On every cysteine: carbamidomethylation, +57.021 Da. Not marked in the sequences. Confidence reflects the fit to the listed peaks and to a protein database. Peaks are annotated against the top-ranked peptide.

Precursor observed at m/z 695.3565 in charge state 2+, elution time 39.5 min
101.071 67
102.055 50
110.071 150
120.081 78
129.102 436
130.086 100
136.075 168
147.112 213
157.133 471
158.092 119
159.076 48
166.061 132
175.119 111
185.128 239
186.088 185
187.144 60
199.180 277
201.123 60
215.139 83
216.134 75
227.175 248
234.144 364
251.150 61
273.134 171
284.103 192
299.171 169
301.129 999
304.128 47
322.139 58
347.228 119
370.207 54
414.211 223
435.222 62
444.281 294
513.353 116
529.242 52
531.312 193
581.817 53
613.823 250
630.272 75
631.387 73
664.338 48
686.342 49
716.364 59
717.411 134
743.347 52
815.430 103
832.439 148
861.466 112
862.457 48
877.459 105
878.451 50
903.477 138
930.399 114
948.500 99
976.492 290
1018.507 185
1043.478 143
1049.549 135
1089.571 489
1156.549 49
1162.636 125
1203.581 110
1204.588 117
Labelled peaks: 147.112: y1 +K, 234.144: y2 +S, 347.228: y3 +I, 861.466: y8, 976.492: y9 +D, 1089.571: y10 +I, 613.823: y11²⁺ +H, 301.129: b2 +YH, 414.211: b3 +I, 529.242: b4 +D, 930.399: b8, 1043.478: b9 +I, 1156.549: b10 +I, 129.102: y1-H2O, 130.086: y1-NH3, 216.134: y2-H2O, 273.134: a2, 686.342: parent-H2O²⁺, 199.180: int. II-CO, 201.123: int. IS, 227.175: int. II, 251.150: int. HI, 102.055: immonium E, 110.071: immonium H, 136.075: immonium Y
First choice: YHIDTEGNIISK
Chance of being right: 0.99
Modifications: none
Molecular formula: C61H96N16O21
Monoisotopic mass: 1388.6936 Da
Intensity explained: 53%
Residues the ladder does not order: T5-N8

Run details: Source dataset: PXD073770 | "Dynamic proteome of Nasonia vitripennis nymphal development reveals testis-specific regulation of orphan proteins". This sample is of Nasonia vitripennis origin. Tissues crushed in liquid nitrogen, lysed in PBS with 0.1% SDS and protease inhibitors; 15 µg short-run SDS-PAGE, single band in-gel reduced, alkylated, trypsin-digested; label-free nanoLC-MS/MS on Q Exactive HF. The proteins had been digested by trypsin. Acquisition instrument: Q Exactive HF.